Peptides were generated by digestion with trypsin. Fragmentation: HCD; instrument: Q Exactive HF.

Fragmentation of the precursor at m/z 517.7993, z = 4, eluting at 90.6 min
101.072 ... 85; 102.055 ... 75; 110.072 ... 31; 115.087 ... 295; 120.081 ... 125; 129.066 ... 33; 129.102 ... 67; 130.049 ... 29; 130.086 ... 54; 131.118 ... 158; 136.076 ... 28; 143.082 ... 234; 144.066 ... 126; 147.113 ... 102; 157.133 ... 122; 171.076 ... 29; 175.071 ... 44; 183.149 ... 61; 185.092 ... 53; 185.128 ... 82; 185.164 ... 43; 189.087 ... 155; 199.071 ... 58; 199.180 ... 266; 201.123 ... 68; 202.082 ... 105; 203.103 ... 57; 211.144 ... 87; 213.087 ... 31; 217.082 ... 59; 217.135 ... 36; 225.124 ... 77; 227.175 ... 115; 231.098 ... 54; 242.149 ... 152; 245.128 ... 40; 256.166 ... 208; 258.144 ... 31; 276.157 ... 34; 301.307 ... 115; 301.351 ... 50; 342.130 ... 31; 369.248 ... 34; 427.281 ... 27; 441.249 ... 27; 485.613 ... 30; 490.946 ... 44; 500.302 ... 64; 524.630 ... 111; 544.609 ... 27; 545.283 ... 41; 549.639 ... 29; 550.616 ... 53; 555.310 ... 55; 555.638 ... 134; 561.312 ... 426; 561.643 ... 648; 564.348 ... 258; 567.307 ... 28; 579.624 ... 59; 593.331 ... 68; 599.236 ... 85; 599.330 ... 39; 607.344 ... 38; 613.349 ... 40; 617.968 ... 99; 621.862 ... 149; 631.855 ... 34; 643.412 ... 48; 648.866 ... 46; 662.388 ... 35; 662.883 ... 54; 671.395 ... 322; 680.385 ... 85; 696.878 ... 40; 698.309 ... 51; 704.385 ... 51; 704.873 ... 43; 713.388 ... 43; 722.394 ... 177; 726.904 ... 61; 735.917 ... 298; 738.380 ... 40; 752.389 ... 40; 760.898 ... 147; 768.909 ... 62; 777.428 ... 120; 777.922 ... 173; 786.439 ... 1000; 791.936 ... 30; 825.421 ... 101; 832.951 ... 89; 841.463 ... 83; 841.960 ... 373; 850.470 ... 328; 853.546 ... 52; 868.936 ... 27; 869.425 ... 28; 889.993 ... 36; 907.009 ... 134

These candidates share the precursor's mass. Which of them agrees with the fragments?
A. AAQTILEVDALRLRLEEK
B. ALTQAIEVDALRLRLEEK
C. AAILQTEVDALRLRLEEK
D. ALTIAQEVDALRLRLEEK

C
Matched b and y ions by option: 9 for A, 9 for B, 15 for C and 9 for D.

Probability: 99%
Identified fragments: y13++ = 786.439; y14-NH3++ = 841.960; y14++ = 850.470; y11++ = 671.395; y12++ = 735.917; a2 = 115.087; internal-IL-CO = 199.180; y9++ = 564.348; b2 = 143.082; b3 = 256.166; y13-NH3++ = 777.922; internal-LQ = 242.149; y10++ = 621.862; y15++ = 907.009; internal-AI-CO = 157.133; y13-H2O++ = 777.428; internal-IL = 227.175; y13+++ = 524.630; y1 = 147.113; imm(Q) = 101.072; y14-H2O++ = 841.463; internal-AI = 185.128; imm(E) = 102.055; y1-H2O = 129.102; y3++ = 203.103; y1-NH3 = 130.086; internal-TE = 231.098; y11-NH3++ = 662.883; y12+++ = 490.946; y10-NH3++ = 613.349; y11-H2O++ = 662.388; y2 = 276.157; b4 = 369.248; y2-H2O = 258.144; internal-TE-H2O = 213.087